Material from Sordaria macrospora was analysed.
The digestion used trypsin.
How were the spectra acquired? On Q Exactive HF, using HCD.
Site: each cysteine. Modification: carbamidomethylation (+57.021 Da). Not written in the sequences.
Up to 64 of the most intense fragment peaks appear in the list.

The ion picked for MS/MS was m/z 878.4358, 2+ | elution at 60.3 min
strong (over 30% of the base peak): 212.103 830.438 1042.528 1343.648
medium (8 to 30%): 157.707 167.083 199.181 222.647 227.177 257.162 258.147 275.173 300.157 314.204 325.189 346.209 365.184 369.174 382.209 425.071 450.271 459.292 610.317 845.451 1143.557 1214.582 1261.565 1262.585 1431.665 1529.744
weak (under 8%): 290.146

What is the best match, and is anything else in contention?
PNLGIDDADWAELAQK
How sure: 0.99

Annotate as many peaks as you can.
212.103 b(2)
257.162 y(2)-H2O
258.147 y(2)-NH3
275.173 y(2)
325.189 b(3)
346.209 y(3)
365.184 b(4)-NH3
382.209 b(4)
459.292 y(4)
610.317 b(6)
845.451 y(7)
1261.565 y(11)
1431.665 y(13)

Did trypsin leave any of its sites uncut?
None were missed.

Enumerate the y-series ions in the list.
y2, y3, y4, y7, y11 and y13.